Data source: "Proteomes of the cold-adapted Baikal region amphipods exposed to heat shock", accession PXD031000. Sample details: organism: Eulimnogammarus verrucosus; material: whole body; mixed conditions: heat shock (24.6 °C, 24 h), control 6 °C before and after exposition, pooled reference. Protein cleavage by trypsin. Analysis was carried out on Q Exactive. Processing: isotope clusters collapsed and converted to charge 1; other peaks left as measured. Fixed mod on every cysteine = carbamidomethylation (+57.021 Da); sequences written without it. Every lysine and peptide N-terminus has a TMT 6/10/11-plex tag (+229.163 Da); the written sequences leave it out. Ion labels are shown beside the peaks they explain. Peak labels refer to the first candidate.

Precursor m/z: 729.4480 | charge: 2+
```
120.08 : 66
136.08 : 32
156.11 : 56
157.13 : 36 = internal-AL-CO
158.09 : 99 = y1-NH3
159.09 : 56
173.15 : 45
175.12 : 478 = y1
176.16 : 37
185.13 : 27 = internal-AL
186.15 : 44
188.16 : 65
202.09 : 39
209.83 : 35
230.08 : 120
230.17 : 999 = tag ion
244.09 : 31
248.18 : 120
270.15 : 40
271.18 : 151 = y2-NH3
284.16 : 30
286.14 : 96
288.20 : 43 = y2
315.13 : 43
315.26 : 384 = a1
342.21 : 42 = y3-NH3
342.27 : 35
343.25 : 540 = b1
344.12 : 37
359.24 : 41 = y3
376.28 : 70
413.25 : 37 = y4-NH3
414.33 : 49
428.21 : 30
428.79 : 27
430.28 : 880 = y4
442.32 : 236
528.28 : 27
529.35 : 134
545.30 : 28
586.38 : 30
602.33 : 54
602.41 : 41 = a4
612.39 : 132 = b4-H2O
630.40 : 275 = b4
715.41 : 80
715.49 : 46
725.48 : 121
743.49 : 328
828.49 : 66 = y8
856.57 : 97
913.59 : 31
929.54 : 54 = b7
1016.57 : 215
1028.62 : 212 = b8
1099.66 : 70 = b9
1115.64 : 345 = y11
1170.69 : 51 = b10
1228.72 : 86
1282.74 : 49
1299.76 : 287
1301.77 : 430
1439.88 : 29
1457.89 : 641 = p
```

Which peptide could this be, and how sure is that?
- LSSLEAVVAALR - 99%

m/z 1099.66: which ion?
m/z 1099.66 is assigned as b9, that is, the first 9 residues (LSSLEAVVA), charge 1+.